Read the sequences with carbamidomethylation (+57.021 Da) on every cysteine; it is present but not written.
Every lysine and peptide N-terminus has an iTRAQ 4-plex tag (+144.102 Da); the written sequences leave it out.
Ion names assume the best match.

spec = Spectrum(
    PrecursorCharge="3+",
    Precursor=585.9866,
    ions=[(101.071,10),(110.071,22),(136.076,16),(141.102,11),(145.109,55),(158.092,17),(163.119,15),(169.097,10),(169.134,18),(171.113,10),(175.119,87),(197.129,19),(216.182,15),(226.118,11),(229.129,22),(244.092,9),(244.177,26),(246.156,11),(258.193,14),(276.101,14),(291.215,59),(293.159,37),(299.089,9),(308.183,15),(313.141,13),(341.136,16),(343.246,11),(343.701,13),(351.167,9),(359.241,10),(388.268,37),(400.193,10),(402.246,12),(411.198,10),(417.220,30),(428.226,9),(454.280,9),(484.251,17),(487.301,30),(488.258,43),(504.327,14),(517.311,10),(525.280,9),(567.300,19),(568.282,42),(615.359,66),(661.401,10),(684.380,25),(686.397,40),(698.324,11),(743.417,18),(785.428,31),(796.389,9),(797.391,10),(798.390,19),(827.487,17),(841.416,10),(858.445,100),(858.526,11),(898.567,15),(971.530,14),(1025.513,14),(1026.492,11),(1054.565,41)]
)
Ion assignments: 858.445 b7; 175.119 y1; 615.359 b4; 145.109 whole tag; 488.258 y5; 568.282 y6-NH3; 1054.565 b9-H2O; 686.397 b5; 293.159 y6++; 785.428 y8; 417.220 y4; 487.301 b3; 684.380 y7; 197.129 int(VP); 743.417 b6; 169.134 int(VP-CO); 158.092 y1-NH3; 258.193 b1; 971.530 b8; 141.102 int(PA-CO); 226.118 int(PAG); 169.097 int(PA); 359.241 b2; 101.071 imm(Q); 400.193 y4-NH3; 411.198 int(PAGGQ); 841.416 b7-NH3; 244.092 int(AGD)
Best hit: LTQQAGDLTVPAGGQR (secure)
PTMs: only the fixed ones | Molecular formula: C71[13C]3H126N23[15N]O25 | Theoretical neutral mass: 1754.9397 Da | Mass error: -1.0 ppm | Protein's organism: Mus musculus | Precursor neutral mass: 1754.938 Da | Residues whose order the peaks leave open: G13-Q15

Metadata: Organism(s): Mus musculus. Conditions of this sample: material: sperm; itraq mix: Cmtm4 knockout and wild type. Protease for the digest: trypsin. Mass spectrometer used: Q Exactive.